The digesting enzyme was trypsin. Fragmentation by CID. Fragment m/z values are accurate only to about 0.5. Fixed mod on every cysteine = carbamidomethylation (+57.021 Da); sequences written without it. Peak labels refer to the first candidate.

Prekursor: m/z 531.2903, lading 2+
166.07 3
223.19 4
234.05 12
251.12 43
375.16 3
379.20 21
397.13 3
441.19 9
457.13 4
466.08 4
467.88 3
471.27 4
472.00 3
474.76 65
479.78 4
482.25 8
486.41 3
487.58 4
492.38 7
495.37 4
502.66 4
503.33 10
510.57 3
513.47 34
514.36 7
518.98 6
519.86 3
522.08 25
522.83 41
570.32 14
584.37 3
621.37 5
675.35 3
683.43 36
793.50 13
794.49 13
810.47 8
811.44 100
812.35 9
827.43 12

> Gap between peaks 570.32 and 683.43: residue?
The match is leucine or isoleucine (L/I): gap 113.11, residue mass 113.08.

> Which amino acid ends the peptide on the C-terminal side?
Arginine (R).

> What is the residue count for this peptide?
8 residues in total.

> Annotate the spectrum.
223.19,a2
251.12,b2
379.20,b3
441.19,y3
474.76,y7^2
492.38,b4
522.08,precursor-18^2
570.32,y4
621.37,b5
683.43,y5
793.50,y6-18
811.44,y6
812.35,y6 13C

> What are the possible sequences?
* IHQIEQQR[Label:13C(6)15N(4)] - almost certain, 99%

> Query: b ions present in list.
b2, b3, b4 and b5.

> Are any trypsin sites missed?
No.